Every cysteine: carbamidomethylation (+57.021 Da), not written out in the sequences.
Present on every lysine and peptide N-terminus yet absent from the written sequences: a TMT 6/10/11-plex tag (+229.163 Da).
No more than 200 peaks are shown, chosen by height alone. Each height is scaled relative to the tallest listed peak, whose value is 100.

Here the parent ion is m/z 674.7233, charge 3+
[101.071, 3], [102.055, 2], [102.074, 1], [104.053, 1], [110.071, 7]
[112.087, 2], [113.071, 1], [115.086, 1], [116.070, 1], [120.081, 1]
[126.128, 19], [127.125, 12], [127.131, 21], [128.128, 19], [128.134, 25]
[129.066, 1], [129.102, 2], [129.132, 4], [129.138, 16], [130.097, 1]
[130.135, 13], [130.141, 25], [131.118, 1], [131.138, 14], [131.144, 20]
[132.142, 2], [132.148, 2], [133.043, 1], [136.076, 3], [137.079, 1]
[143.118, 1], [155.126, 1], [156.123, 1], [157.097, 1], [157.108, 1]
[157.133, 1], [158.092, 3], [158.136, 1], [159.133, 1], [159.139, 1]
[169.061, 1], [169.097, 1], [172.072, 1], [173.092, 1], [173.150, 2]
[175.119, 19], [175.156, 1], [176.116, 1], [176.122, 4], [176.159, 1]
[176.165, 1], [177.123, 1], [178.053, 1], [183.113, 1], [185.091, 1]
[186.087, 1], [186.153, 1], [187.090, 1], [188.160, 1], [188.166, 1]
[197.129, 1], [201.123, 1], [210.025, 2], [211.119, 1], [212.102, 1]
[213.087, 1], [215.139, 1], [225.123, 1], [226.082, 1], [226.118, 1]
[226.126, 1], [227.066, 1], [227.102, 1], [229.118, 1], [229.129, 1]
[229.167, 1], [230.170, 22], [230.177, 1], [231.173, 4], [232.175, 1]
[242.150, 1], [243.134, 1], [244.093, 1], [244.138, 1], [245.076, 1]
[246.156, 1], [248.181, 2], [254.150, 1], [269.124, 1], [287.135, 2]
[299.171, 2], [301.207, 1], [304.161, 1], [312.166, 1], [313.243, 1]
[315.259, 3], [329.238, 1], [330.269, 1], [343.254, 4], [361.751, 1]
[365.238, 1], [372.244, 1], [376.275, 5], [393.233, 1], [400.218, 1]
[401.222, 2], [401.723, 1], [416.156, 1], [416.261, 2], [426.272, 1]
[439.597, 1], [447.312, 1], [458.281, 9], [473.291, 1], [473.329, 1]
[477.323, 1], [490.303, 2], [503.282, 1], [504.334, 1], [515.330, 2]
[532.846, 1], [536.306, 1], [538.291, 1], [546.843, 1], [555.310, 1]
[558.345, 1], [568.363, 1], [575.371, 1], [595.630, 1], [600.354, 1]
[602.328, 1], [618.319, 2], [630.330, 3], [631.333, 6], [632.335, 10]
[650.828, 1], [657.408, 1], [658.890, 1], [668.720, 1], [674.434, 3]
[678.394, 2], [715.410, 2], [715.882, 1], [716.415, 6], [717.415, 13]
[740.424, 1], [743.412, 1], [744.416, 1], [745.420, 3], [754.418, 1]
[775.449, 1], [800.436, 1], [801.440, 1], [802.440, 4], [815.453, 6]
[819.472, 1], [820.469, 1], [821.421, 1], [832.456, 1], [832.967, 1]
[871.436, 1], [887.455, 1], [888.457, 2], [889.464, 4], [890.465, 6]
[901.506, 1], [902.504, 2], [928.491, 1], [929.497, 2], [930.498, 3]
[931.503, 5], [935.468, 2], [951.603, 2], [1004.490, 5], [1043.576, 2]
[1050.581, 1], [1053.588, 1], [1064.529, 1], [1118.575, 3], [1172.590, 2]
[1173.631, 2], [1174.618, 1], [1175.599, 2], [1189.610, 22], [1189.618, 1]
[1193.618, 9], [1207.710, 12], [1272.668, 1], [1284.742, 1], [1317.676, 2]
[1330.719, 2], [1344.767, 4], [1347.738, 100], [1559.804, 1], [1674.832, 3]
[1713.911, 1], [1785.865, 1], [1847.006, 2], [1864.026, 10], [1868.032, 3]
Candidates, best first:
1) YKTQIDHYVGIAR (confidence 99%)
Theoretical neutral mass: 2021.1464 Da; Precursor error: +0.8 ppm; From protein: Reticulon-3 (RTN3, O95197); Taxon: Homo sapiens; Neutral mass: 2021.148 Da; Order taken from the database: G10-I11
Peak labels: 175.119 y1, 246.156 y2, 416.261 y4, 515.330 y5, 678.394 y6, 815.453 y7, 1272.668 y11, 393.233 b1, 426.272 b3^2, 490.303 b4^2, 546.843 b5^2, 1207.710 b6, 1344.767 b7, 754.418 b8^2, 157.108 y1-18, 158.092 y1-17, 229.129 y2-17, 745.420 b8-18^2, 365.238 a1, 668.720 precursor-18^3, 101.071 imm(Q), 110.071 imm(H), 112.087 imm(R-17), 136.076 imm(Y), 230.170 tag ion, 126.128 reporter, 127.125 reporter, 127.131 reporter, 128.128 reporter, 128.134 reporter, 129.132 reporter, 129.138 reporter, 130.135 reporter, 130.141 reporter, 131.138 reporter, 131.144 reporter, 102.074 imm(Q) isotope, 132.142 reporter isotope, 132.148 reporter isotope, 137.079 imm(Y) isotope, 176.122 y1 isotope, 177.123 y1 2nd isotope, 231.173 tag ion isotope, 232.175 tag ion 2nd isotope

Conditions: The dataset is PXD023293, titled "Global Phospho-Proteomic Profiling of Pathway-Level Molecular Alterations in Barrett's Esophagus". This sample is of Homo sapiens origin. The sample: material: esophageal biopsy; multiplexed: Barrett's esophagus, paired adjacent normal and non-Barrett's control biopsies. Proteins were digested with trypsin. Spectra were acquired on Q Exactive HF-X. Fragment peaks have been charge-reduced to 1+ wherever their charge could be determined.